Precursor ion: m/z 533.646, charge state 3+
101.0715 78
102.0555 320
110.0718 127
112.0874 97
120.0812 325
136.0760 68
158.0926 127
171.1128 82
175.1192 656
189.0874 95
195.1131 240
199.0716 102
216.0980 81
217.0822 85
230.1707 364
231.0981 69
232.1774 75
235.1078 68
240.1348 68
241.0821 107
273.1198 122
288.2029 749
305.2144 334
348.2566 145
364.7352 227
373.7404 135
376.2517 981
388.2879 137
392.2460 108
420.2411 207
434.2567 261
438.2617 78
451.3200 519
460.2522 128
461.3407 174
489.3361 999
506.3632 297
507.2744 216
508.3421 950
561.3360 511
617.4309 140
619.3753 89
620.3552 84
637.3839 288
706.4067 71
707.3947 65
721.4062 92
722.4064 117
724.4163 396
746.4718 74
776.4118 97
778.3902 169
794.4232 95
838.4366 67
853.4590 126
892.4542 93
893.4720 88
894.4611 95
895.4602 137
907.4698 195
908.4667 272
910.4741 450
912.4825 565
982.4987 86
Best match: AIK[TMTpro]EESEGK[TMTpro] (99%)
Matched intensity: 28%
Bond coverage: 6 of 8
Fragment annotation:
102.0555  imm(E)
305.2144  cleaved tag
364.7352  b4-H2O^2
373.7404  b4^2
438.2617  b5^2
451.3200  y1
508.3421  y2
617.4309  b3
619.3753  y3-H2O
620.3552  y3-NH3
637.3839  y3
706.4067  y4-H2O
707.3947  y4-NH3
724.4163  y4
746.4718  b4
853.4590  y5
982.4987  y6

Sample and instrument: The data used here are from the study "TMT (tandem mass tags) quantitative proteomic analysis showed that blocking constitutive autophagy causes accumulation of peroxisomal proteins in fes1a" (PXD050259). Species of origin: Arabidopsis thaliana. Sample conditions: material: seedlings; medium: MS solid medium. Digested with trypsin. Fragmentation: HCD; instrument: Q Exactive HF.